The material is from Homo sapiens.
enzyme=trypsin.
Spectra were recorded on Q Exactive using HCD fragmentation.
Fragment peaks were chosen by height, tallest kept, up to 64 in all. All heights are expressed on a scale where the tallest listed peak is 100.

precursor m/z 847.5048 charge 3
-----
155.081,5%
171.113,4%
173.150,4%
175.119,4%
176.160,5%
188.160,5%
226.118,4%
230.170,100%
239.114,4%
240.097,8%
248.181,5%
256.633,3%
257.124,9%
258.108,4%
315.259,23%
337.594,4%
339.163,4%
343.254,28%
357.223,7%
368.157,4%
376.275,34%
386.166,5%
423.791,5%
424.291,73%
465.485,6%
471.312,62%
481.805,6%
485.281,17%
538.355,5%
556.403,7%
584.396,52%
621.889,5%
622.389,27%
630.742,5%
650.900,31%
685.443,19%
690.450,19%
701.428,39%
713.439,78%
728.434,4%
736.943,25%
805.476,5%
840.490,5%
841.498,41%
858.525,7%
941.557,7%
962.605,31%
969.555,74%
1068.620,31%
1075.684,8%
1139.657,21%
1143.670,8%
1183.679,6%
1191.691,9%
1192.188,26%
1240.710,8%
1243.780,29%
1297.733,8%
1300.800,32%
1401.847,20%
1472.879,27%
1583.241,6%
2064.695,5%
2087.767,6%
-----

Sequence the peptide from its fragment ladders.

With a charge of 3+, the precursor at m/z 847.5048 amounts to 2539.493 Da as a neutral molecule.

y-ion ladder, read starting at the C-terminus, from H2O plus a proton (19.018):
y1 376.275: +357.257 = K(+229.16)
y ion 962.605: +586.330 = residues not identified by this step
y ion 1075.684: +113.079 = L/I
y ion 1243.780: +168.096 = a gap that may be A + P (this step gives no order)
y ion 1300.800: +57.020 = G
y ion 1401.847: +101.047 = T
y ion 1472.879: +71.032 = A
The last y ion falls 1067.62 short of MH+, which corresponds to residues not identified by this step

Reading from the N-terminal end, the b series starts at a proton (1.007):
b1 343.254: +342.247 = L/I with the terminal +229.16
b2 471.312: +128.058 = Q
b3 584.396: +113.084 = L/I
b4 713.439: +129.043 = E
b5 841.498: +128.059 = Q
b6 969.555: +128.057 = Q
b7 1068.620: +99.065 = V
b8 1139.657: +71.037 = A
b9 1240.710: +101.053 = T
b10 1297.733: +57.023 = G

From these steps alone: [+229.1629]-LQLEQQVATG[168.096]L[586.330]K[+229.1629]. L = Leu or Ile.

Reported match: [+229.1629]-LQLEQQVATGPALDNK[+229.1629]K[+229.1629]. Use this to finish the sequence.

Gap 168.096 -> PA (168.090)
Gap 586.330 -> DNK[+229.1629] (586.328)
Its calculated mass is 2539.494 Da, and the precursor gives 2539.493.

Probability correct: 0.99
Ion assignments: [(376.275, "y1"), (424.291, "y3^2+"), (962.605, "y4"), (481.805, "y4^2+"), (1075.684, "y5"), (1243.780, "y7"), (622.389, "y7^2+"), (1300.800, "y8"), (650.900, "y8^2+"), (1401.847, "y9"), (701.428, "y9^2+"), (1472.879, "y10"), (736.943, "y10^2+"), (343.254, "b1"), (471.312, "b2"), (584.396, "b3"), (713.439, "b4"), (841.498, "b5"), (969.555, "b6"), (1068.620, "b7"), (1139.657, "b8"), (1240.710, "b9"), (1297.733, "b10"), (728.434, "y10-NH3^2+"), (315.259, "a1"), (556.403, "a3"), (685.443, "a4"), (941.557, "a6"), (155.081, "int(GP)"), (171.113, "int(VA)"), (226.118, "int(GPA)"), (240.097, "int(EQ-H2O)"), (257.124, "int(QQ)"), (258.108, "int(EQ)"), (368.157, "int(EQQ-H2O)"), (386.166, "int(EQQ)"), (230.170, "cleaved tag")]